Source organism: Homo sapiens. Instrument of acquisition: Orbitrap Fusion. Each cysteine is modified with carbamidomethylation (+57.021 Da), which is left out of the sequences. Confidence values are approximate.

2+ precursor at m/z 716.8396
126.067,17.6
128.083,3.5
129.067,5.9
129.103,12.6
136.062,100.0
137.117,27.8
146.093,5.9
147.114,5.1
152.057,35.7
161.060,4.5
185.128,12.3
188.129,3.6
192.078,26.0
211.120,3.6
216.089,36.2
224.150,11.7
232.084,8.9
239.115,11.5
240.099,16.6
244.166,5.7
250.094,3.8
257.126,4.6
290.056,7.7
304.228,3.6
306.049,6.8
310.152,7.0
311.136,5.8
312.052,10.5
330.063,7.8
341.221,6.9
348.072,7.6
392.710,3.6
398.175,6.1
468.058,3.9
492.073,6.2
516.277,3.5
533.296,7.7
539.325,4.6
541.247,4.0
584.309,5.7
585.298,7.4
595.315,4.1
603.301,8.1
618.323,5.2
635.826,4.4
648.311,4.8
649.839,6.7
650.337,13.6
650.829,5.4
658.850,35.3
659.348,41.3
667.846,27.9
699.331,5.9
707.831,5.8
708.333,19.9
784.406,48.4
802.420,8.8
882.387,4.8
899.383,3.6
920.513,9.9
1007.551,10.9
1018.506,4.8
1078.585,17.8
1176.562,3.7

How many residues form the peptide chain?
The peptide has 12 residues.

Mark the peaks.
185.13 y1
341.22 y3
618.32 y5
882.39 y7
1018.51 y8
1176.56 y10
257.13 b2
784.41 y7-H3PO4
392.71 y7-H3PO4 2+
920.51 y8-H3PO4
1007.55 y9-H3PO4
1078.59 y10-H3PO4
239.12 b2-H2O
240.10 b2-NH3
310.15 b3-H2O
311.14 b3-NH3
398.18 b4-NH3
533.30 b5-H2O
667.85 prec-H3PO4 2+
707.83 prec-H2O 2+
708.33 prec-NH3 2+

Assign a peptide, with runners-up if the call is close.
QQASK[Label:13C(6)15N(2)]S[Phospho]PYNGVR[Label:13C(6)15N(4)]
ID confidence: 99%